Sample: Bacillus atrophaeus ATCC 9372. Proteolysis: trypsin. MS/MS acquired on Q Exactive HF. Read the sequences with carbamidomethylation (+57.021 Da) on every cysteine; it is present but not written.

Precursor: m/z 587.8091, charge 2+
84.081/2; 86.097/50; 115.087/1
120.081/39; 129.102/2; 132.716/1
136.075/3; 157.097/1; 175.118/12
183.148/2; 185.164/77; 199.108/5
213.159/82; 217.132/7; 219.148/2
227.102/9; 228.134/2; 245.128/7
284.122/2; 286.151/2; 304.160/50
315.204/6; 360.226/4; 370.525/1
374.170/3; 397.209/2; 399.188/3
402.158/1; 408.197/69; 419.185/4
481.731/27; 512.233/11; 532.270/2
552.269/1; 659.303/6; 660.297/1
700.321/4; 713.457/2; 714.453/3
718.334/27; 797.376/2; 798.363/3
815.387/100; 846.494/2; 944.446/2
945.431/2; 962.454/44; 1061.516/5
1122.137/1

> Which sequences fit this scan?
IVFPEGLDER (prob. 99%)

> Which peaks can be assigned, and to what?
815.39 [y7+], 213.16 [b2+], 185.16 [a2+], 408.20 [y7++], 86.10 [imm(L/I)], 304.16 [y2+], 962.45 [y8+], 120.08 [imm(F)], 481.73 [y8++], 718.33 [y6+], 175.12 [y1+], 512.23 [int. PEGLD], 227.10 [int. PE], 217.13 [int. FP-CO], 245.13 [int. FP], 199.11 [int. PE-CO], 1061.52 [y9+], 360.23 [b3+], 419.19 [y3+], 700.32 [y6-H2O+], 374.17 [int. FPE], 399.19 [y7-H2O++], 798.36 [y7-NH3+], 944.45 [y8-H2O+], 284.12 [int. PEG], 797.38 [y7-H2O+], 945.43 [y8-NH3+], 532.27 [y4+], 397.21 [int. PEGL], 286.15 [y2-H2O+], 402.16 [y3-NH3+]

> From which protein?
Phosphate acetyltransferase (eutD, A0ABM5M2B2), residues 19 to 28.